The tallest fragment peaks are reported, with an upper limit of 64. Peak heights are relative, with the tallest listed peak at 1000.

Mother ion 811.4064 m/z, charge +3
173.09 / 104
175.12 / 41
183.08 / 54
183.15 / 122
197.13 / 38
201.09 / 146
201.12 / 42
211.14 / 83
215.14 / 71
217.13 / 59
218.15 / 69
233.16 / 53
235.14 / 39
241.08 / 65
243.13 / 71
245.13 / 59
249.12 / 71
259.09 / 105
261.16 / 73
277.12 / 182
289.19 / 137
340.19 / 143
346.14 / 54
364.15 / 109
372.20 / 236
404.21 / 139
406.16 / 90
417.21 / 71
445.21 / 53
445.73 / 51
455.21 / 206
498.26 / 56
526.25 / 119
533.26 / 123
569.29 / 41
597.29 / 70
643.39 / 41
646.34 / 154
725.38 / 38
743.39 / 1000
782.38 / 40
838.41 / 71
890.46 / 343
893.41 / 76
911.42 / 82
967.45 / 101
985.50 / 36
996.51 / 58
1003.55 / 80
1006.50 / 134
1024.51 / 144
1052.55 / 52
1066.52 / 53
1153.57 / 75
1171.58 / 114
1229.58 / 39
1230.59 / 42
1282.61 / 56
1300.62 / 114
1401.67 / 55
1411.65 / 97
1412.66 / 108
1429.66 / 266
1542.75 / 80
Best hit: EAYVYREIFEELFPLEDAAK
Match confidence: firm, 99%
Modifications: none | Formula: C114H166N24O35 | Mass error: +1.1 ppm | Explained intensity: 90% | Cleavages seen: 16 of 19 | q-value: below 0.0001 | Protein's organism: Aliivibrio salmonicida | Precursor neutral mass: 2431.197 Da | Order not shown by the fragments: E1-A2, Y5-R6, A19-K20
Peak assignments:
173.09 / 104 = a2
175.12 / 41 = ?
183.08 / 54 = b2-H2O
183.15 / 122 = internal-PL-CO
197.13 / 38 = ?
201.09 / 146 = b2
201.12 / 42 = y2-NH3
211.14 / 83 = internal-PL
215.14 / 71 = internal-EI-CO
217.13 / 59 = internal-FP-CO
218.15 / 69 = y2
233.16 / 53 = internal-IF-CO
235.14 / 39 = ?
241.08 / 65 = internal-EE-H2O
243.13 / 71 = internal-EI
245.13 / 59 = internal-FP
249.12 / 71 = internal-FE-CO
259.09 / 105 = internal-EE
261.16 / 73 = internal-IF
277.12 / 182 = internal-FE
289.19 / 137 = y3
340.19 / 143 = internal-PLE
346.14 / 54 = b3-H2O
364.15 / 109 = b3
372.20 / 236 = y7^2
404.21 / 139 = y4
406.16 / 90 = internal-FEE
417.21 / 71 = ?
445.21 / 53 = b4-H2O
445.73 / 51 = y8^2
455.21 / 206 = internal-PLED
498.26 / 56 = ?
526.25 / 119 = internal-PLEDA
533.26 / 123 = y5
569.29 / 41 = ?
597.29 / 70 = internal-PLEDAA
643.39 / 41 = ?
646.34 / 154 = y6
725.38 / 38 = y7-H2O
743.39 / 1000 = y7
782.38 / 40 = b6
838.41 / 71 = ?
890.46 / 343 = y8
893.41 / 76 = b7-H2O
911.42 / 82 = b7
967.45 / 101 = ?
985.50 / 36 = y16^2
996.51 / 58 = a8
1003.55 / 80 = y9
1006.50 / 134 = b8-H2O
1024.51 / 144 = b8
1052.55 / 52 = ?
1066.52 / 53 = ?
1153.57 / 75 = b9-H2O
1171.58 / 114 = b9
1229.58 / 39 = ?
1230.59 / 42 = ?
1282.61 / 56 = b10-H2O
1300.62 / 114 = b10
1401.67 / 55 = a11
1411.65 / 97 = b11-H2O
1412.66 / 108 = b11-H2O 13C
1429.66 / 266 = b11
1542.75 / 80 = b12

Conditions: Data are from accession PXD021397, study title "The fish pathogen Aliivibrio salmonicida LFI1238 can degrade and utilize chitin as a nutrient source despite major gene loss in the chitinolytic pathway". Derived from Aliivibrio salmonicida LFI1238. Sample conditions: strain: LFI1238; medium: minimal medium with 1% beta-chitin as sole carbon source; time: mid-exponential phase. The peptides result from digestion with trypsin. The spectra come from Q Exactive, and fragmentation was by HCD.